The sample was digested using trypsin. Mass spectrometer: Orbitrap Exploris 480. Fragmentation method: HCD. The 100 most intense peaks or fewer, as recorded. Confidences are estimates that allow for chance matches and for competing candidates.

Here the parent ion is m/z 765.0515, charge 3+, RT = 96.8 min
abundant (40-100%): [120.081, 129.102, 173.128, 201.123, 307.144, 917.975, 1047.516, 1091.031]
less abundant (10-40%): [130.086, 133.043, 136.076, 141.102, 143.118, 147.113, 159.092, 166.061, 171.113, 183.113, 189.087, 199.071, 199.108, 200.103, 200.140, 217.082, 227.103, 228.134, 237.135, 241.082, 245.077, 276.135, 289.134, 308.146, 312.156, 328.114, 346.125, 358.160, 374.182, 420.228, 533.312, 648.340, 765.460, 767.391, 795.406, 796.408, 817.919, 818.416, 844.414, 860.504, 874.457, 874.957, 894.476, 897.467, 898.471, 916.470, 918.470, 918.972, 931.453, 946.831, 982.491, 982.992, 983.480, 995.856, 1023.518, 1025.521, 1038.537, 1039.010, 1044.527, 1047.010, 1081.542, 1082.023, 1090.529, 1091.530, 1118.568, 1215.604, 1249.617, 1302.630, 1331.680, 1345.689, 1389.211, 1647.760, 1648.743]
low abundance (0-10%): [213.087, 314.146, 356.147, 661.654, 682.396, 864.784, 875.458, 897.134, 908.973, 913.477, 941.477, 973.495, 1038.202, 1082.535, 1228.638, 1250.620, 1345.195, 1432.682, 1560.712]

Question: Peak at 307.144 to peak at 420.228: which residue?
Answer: The spacing comes out at 113.084. That corresponds to leucine or isoleucine (L/I), residue mass 113.084.

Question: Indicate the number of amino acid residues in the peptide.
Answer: The peptide is 19 residues long.

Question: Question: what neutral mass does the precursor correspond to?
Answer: Applying (m/z − 1.00728) × 3 yields 2292.133 Da.

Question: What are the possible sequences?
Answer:
1. LSEESLTRQPEEVFDIIC[+57.0215]K	almost certain, 99%

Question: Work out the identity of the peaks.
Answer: 147.113 y1 | 307.144 y2 | 420.228 y3 | 533.312 y4 | 648.340 y5 | 795.406 y6 | 894.476 y7 | 1023.518 y8 | 1249.617 y10 | 767.391 y12^2+ | 817.919 y13^2+ | 874.457 y14^2+ | 917.975 y15^2+ | 982.491 y16^2+ | 1047.010 y17^2+ | 1090.529 y18^2+ | 201.123 b2 | 916.470 b8 | 1044.527 b9 | 129.102 y1-H2O | 130.086 y1-NH3 | 289.134 y2-H2O | 908.973 y15-H2O^2+ | 973.495 y16-H2O^2+ | 1082.023 y18-NH3^2+ | 183.113 b2-H2O | 312.156 b3-H2O | 173.128 a2 | 189.087 int. SE-CO | 199.071 int. SE-H2O | 199.108 int. PE-CO | 217.082 int. SE | 227.103 int. PE | 328.114 int. SEE-H2O | 346.125 int. SEE | 356.147 int. PEE | 358.160 int. EEV | 120.081 immonium F | 133.043 immonium C(cam) | 308.146 y2 isotope | 796.408 y6 isotope | 818.416 y13^2+ isotope | 874.957 y14^2+ isotope | 875.458 y14^2+ 2nd isotope | 918.470 y15^2+ isotope | 918.972 y15^2+ 2nd isotope | 982.992 y16^2+ isotope | 1047.516 y17^2+ isotope | 1091.031 y18^2+ isotope | 1091.530 y18^2+ 2nd isotope | 1250.620 y10 isotope

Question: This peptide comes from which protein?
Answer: non-specific serine/threonine protein kinase (LOC113500953, A0A7E5WAL1), residues 48 to 66.

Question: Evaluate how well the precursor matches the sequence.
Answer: Computed m/z 765.0509, giving +0.8 ppm error.